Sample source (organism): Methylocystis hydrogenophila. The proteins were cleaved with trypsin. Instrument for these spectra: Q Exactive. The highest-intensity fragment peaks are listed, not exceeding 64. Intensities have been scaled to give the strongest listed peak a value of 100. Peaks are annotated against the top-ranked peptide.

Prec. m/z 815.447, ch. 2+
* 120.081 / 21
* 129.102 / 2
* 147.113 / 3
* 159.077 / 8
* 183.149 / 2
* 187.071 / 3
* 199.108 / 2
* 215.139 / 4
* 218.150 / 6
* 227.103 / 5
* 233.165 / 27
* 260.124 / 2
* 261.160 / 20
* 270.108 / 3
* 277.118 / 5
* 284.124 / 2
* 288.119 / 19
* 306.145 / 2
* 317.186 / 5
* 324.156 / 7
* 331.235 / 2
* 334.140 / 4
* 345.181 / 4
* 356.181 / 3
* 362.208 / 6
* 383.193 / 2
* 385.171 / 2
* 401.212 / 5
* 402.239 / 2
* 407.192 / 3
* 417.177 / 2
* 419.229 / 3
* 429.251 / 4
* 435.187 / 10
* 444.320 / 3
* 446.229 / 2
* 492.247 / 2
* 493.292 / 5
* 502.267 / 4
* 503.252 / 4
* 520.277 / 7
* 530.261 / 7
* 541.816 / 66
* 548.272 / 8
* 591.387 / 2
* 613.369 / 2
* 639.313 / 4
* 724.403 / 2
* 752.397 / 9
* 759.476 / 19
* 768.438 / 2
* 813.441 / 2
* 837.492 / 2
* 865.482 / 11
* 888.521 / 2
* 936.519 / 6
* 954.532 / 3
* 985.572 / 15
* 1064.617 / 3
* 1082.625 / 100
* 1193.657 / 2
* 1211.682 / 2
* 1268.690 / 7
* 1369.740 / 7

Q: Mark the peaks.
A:
y1	147.11
y2	218.15
y3	331.24
y4	444.32
y5	591.39
y7	759.48
y8	888.52
y9	985.57
y9^2	493.29
y10	1082.63
y10^2	541.82
y12	1268.69
y13	1369.74
b2	261.16
b3	362.21
b4	419.23
b5	548.27
y1-18	129.10
y10-18	1064.62
y11-18	1193.66
b5-18	530.26
a2	233.17
a5	520.28
TG internal	159.08
GE internal	187.07
EP-28 internal	199.11
LT internal	215.14
EP internal	227.10
TGE-18 internal	270.11
GEP internal	284.12
TGE internal	288.12
EPP-18 internal	306.15
EPP internal	324.16
TGEP internal	385.17
PAFL internal	429.25
PPEPA internal	492.25
PAFLIA internal	613.37
PPEPAF internal	639.31
immonium F	120.08

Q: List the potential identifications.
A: FLTGEPPEPAFLIAK (prob. 0.99)